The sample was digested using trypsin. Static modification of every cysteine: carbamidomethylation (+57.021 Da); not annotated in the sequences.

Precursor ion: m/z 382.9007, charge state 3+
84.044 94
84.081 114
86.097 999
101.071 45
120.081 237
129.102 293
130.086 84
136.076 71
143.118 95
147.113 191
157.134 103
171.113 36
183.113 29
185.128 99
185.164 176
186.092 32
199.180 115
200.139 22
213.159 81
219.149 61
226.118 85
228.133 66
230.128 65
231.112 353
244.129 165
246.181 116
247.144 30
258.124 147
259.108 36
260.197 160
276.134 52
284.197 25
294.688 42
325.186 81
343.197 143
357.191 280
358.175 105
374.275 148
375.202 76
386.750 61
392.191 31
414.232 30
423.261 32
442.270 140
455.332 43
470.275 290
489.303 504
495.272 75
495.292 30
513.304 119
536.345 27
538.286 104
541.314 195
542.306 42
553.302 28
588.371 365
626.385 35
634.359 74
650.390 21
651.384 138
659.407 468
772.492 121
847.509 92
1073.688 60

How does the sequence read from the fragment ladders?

Charge 3+ and m/z 382.9007 put the neutral mass of the precursor at 1145.680 Da.

Here is the y series, read from the C-terminus and starting from water plus a proton (19.018):
y1 147.113: +128.095 = K
y2 246.181: +99.068 = V
y3 374.275: +128.094 = K
y4 489.303: +115.028 = D
y5 588.371: +99.068 = V
y6 659.407: +71.036 = A
y7 772.492: +113.085 = L/I
Mass difference, last y ion to MH+: 374.20 = a gap, not read here

b series, reading in from the N-terminus, initial value a proton (1.007):
b2 276.134: +275.127 = a gap (could be F + Q, or K + M(+15.99), in either order)
b3 375.202: +99.068 = V

The steps fix [275.127 Da]VLAVDKVK, where a mass stands for residues that they leave open. Each L may be isoleucine.

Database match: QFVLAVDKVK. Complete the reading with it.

Gap 275.127 -> QF (275.127)
Its calculated mass is 1145.681 Da, and the precursor gives 1145.680.

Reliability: confident
Explained peaks: 86.097 = L/I immonium | 489.303 = y4 | 659.407 = y6 | 588.371 = y5 | 129.102 = y1-H2O | 470.275 = b4-H2O | 357.191 = b3-H2O | 120.081 = F immonium | 541.314 = b5-H2O | 147.113 = y1 | 185.164 = int. VL-CO | 244.129 = int. DK | 374.275 = y3 | 258.124 = b2-H2O | 343.197 = int. VDK | 772.492 = y7 | 246.181 = y2 | 84.081 = K-NH3 immonium | 358.175 = b3-NH3 | 157.134 = int. LA-CO | 185.128 = int. LA | 143.118 = int. AV-CO | 84.044 = Q-NH3 immonium | 130.086 = y1-NH3 | 213.159 = int. VL | 375.202 = b3 | 219.149 = int. FV-CO | 386.750 = y7²⁺ | 276.134 = b2 | 101.071 = a1 | 294.688 = y5²⁺ | 171.113 = int. AV | 259.108 = b2-NH3 | 414.232 = int. AVDK | 247.144 = int. FV | 284.197 = int. VLA